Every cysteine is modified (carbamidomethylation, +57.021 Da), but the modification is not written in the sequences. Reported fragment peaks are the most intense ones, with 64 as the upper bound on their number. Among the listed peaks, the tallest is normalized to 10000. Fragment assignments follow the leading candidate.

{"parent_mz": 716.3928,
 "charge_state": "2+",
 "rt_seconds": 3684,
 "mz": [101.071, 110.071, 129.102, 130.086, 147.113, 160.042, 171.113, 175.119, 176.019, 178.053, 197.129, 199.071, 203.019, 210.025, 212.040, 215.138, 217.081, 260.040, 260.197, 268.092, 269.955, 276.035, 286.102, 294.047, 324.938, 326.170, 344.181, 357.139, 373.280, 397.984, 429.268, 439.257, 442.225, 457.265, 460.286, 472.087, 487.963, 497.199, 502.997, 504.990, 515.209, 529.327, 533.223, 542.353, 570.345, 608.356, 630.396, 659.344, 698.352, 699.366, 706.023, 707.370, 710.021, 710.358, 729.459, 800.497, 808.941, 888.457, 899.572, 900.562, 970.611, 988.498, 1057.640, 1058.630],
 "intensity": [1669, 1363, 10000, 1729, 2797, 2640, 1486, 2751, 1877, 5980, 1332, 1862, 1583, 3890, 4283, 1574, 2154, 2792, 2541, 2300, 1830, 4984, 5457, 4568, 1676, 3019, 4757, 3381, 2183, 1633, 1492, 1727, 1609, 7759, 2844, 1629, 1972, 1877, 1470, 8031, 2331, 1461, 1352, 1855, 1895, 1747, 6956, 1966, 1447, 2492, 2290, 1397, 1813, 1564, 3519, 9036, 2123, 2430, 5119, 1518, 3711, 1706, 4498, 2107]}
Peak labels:
- Imm-Q, 101.071
- y1-H2O, 129.102
- y1-NH3, 130.086
- y1, 147.113
- b2-H2O, 199.071
- b2, 217.081
- b3-H2O, 286.102
- b4-H2O, 357.139
- y4, 460.286
- b6-H2O, 515.209
- y11^2, 529.327
- b6, 533.223
- y13^2, 608.356
- y6, 630.396
- y7, 729.459
- y8, 800.497
- y9, 899.572
- y10, 970.611
- y11, 1057.640
Leading candidate: DTSASAVAVGLKQGK
Certainty: very strong, 99%
Not ruled out: none in contention
Mods: none | Precursor error: -1.3 ppm | Share of listed intensity explained: 38% | Bonds covered: 9 of 14 | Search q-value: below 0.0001 | Protein's organism: Homo sapiens | Measured neutral mass: 1430.771 Da

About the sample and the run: Organisms in this study: Homo sapiens and Mus musculus. enzyme=trypsin. Data were collected on Q Exactive.